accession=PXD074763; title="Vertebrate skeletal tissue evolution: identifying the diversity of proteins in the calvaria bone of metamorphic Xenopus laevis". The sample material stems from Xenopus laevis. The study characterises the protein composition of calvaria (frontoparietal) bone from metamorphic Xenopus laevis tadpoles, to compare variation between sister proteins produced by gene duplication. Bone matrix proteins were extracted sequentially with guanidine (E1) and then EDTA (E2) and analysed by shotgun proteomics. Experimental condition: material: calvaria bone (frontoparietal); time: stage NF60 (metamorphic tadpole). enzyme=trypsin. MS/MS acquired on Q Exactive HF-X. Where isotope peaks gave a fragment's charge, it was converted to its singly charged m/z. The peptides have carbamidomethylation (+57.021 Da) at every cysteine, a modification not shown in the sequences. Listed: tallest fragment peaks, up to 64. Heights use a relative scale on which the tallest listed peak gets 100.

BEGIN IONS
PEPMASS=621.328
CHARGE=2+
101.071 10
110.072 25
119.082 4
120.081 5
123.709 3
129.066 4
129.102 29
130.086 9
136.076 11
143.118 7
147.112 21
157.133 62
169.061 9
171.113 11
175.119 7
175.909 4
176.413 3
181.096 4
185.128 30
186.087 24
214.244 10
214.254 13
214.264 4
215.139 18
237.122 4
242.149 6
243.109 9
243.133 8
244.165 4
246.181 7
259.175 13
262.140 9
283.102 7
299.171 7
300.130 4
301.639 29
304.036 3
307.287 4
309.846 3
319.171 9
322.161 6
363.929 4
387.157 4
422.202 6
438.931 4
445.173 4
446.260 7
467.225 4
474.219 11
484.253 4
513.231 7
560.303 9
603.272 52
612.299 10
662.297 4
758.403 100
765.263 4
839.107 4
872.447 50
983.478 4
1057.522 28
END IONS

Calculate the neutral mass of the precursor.
Result 1240.641 Da; calc: (m/z − 1.00728) × 2.

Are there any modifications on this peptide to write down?
Modifications to report: none.

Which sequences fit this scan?
#1 ALGQNPTNAEVK - high, 99%

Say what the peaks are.
101.071 imm. Q | 129.102 y1-H2O | 130.086 y1-NH3 | 143.118 LG-CO internal | 147.112 y1 | 157.133 a2 | 171.113 LG internal | 185.128 b2 | 186.087 GQ internal | 242.149 b3 | 243.109 QN internal | 246.181 y2 | 299.171 LGQ internal | 300.130 GQN internal | 446.260 y4 | 467.225 b5-NH3 | 484.253 b5 | 513.231 PTNAE internal | 560.303 y5 | 612.299 PTNAEV internal | 758.403 y7 | 872.447 y8 | 983.478 y9-NH3 | 1057.522 y10

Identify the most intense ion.
m/z: 758.403 | Ion: y7 | Description: the last 7 residues (PTNAEVK), charge 1+

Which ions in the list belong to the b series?
b2, b3 and b5.